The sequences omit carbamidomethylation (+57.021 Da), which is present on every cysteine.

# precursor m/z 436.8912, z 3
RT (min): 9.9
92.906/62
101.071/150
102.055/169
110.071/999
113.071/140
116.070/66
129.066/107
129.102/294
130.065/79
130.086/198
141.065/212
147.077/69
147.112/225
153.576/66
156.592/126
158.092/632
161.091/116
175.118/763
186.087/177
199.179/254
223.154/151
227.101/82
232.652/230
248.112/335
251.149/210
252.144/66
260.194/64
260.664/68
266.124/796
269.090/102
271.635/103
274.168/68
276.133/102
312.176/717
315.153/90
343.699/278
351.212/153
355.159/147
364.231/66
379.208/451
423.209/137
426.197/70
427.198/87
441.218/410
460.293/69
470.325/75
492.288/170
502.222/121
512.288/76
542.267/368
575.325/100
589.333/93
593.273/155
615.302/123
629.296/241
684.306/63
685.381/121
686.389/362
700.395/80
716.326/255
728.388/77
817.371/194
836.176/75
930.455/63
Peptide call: GAHIITSSTEHR (confidence 99%)
Formula: C54H89N19O19; Monoisotopic mass: 1307.6582 Da; Precursor error: -4.9 ppm; Explained intensity: 62%; Cleavages seen: 10 of 11; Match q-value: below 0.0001; Protein: Cysteine desulfurase IscS (iscS, A0A0K2GIC1); Protein positions: 92-103
Peaks accounted for: 175.118 = y1 | 312.176 = y2 | 156.592 = y2(2+) | 441.218 = y3 | 542.267 = y4 | 271.635 = y4(2+) | 629.296 = y5 | 315.153 = y5(2+) | 716.326 = y6 | 817.371 = y7 | 930.455 = y8 | 129.066 = b2 | 266.124 = b3 | 379.208 = b4 | 492.288 = b5 | 158.092 = y1-NH3 | 423.209 = y3-H2O | 248.112 = b3-H2O | 575.325 = b6-H2O | 101.071 = a2 | 351.212 = a4 | 223.154 = HI-CO internal | 251.149 = HI internal | 364.231 = HII internal | 102.055 = E immonium | 110.071 = H immonium

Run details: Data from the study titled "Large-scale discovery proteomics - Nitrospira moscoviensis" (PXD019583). Sample from Nitrospira moscoviensis. Sample conditions: run type: fraction series; strain: M-1; genome: NZ_CP011801.1; material: cells; medium: NOB mineral salts medium with nitrite; setting: membrane bioreactor, steady state; extract: soluble protein fraction, high pH reversed-phase fractionated; fraction: high pH fraction 8. Digested with trypsin. Measurements were performed with Q Exactive as the instrument.